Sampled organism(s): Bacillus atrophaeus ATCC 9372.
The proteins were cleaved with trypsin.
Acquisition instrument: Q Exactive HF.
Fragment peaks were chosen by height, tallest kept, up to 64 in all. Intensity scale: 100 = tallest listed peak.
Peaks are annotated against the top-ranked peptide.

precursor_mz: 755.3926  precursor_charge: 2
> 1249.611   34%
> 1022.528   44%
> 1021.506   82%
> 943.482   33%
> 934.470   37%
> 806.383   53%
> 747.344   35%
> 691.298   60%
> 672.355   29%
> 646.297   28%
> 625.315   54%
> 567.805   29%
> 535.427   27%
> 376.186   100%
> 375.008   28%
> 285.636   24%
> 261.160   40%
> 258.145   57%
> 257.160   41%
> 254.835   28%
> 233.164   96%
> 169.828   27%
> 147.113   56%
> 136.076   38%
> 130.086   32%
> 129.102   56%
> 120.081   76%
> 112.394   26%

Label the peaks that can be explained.
y1 147.113, y7 806.383, y8 934.470, y9 1021.506, y10++ 567.805, y11 1249.611, y11++ 625.315, b2 261.160, b3 376.186, y1-H2O 129.102, y1-NH3 130.086, y2-H2O 257.160, y2-NH3 258.145, a2 233.164, immonium F 120.081

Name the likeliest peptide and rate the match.
FLDLSKDSESIQK, 99%

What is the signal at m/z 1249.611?
Assignment for m/z 1249.611: y11, i.e. the last 11 residues (DLSKDSESIQK), charge 1+.

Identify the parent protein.
Metabolite permease (BATR1942_12975, A0ABN3ZFZ6), residues 239 to 251.

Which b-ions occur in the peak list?
b2 and b3.

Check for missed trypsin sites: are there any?
Missed cleavages: 1; C-terminal to K6.